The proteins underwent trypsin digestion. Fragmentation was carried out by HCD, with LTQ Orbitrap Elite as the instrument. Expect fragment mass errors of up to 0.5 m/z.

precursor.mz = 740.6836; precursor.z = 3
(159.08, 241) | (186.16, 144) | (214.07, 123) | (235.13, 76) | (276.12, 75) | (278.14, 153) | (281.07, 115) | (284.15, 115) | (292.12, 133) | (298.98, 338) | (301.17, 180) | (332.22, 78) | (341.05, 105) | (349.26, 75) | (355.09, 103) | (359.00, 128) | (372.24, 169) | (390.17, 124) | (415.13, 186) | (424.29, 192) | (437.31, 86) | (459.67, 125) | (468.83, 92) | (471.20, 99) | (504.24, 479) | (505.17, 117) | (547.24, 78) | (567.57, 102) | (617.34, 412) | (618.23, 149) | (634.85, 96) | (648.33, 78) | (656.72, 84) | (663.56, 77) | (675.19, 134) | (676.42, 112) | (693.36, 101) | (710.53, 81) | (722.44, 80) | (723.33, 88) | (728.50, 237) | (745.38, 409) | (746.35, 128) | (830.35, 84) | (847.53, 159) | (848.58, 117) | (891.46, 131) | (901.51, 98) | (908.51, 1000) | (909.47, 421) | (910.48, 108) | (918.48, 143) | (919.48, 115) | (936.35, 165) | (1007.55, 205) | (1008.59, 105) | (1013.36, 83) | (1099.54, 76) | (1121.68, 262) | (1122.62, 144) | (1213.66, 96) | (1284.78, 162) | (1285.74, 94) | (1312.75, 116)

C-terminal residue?
K, that is, lysine.

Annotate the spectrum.
276.12	y(2) +EK
390.17	y(3) +N
504.24	y(4) +N
617.34	y(5) +I
745.38	y(6) +Q
908.51	y(7) +Y
1007.55	y(8) +V
1121.68	y(9) +N
1284.78	y(10) +Y
301.17	b(2) +WN
372.24	b(3) +A
693.36	b(6) +ASY
936.35	b(9) +ATA
468.83	b(9)^2+
1099.54	b(10) +Y
1213.66	b(11) +N
1312.75	b(12) +V
656.72	b(12)^2+
891.46	y(7)-NH3
284.15	b(2)-NH3
918.48	b(9)-H2O
159.08	Imm-W
505.17	y(4) isotope
618.23	y(5) isotope
909.47	y(7) isotope
1008.59	y(8) isotope
1122.62	y(9) isotope
1285.74	y(10) isotope

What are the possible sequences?
WNAASYATAYNVYQINNEK - 0.99

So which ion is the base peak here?
It is y(7) at m/z 908.51: the last 7 residues (YQINNEK), charge 1+.